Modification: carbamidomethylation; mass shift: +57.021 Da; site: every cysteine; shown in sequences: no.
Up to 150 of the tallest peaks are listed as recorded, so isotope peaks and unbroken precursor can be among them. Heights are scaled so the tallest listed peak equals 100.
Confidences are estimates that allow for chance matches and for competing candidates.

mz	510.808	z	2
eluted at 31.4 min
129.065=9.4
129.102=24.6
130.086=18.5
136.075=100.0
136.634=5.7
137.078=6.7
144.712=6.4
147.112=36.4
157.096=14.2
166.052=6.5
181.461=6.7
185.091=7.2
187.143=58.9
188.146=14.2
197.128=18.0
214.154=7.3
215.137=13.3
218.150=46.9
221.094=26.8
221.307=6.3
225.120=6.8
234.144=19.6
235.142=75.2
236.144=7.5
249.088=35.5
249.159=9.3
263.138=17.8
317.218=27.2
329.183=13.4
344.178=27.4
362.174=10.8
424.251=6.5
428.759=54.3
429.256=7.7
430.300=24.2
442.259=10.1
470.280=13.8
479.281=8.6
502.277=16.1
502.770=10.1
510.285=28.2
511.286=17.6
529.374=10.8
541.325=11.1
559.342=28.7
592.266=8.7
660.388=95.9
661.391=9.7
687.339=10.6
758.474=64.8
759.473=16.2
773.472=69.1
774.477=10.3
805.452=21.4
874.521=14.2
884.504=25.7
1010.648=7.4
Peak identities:
* 147.112 = y1 +K
* 218.150 = y2 +A
* 317.218 = y3 +V
* 430.300 = y4 +L
* 529.374 = y5 +V
* 758.474 = y7 +TQ
* 263.138 = b2 +YV
* 129.102 = y1-H2O
* 130.086 = y1-NH3
* 235.142 = a2
* 329.183 = int(VTQ)
* 136.075 = imm. Y
* 137.078 = imm. Y isotope
* 236.144 = a2 isotope
* 759.473 = y7 isotope
Top candidate: YVTQVLVAK (0.99)
Modified residues: none
Elemental formula: C48H81N11O13
Calculated mass: 1019.6015 Da
Bond coverage: 6 of 8
Organism: Caenorhabditis elegans
Measured neutral mass: 1019.601 Da
Residues the ladder does not order: Y1-V2, T3-Q4

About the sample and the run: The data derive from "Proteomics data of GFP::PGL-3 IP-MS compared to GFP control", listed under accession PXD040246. Species sampled: Caenorhabditis elegans. Experimental condition: material: embryos; treatment: heat stress (26 °C); extract: GFP-Trap immunoprecipitation. The peptides come from proteins digested with trypsin. Measured on Orbitrap Exploris 480 (HCD).